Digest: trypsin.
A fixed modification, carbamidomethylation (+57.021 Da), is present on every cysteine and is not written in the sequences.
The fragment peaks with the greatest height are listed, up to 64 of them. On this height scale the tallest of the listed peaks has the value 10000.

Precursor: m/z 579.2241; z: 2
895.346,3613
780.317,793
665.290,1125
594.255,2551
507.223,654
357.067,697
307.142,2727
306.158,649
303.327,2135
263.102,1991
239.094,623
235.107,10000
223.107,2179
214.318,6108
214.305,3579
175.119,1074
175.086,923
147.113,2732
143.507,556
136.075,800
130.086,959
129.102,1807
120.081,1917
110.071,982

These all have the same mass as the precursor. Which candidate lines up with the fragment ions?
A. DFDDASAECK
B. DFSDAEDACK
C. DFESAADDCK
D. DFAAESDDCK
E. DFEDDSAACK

Option A: DFDDASAECK. Compare the matched b and y ions: 8 for A, 4 for B, 4 for C, 4 for D and 4 for E.

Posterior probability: 99%
Matched peaks: 120.081 Imm-F | 129.102 y1-H2O | 130.086 y1-NH3 | 147.113 y1 | 235.107 a2 | 263.102 b2 | 307.142 y2 | 507.223 y4 | 594.255 y5 | 665.290 y6 | 780.317 y7 | 895.346 y8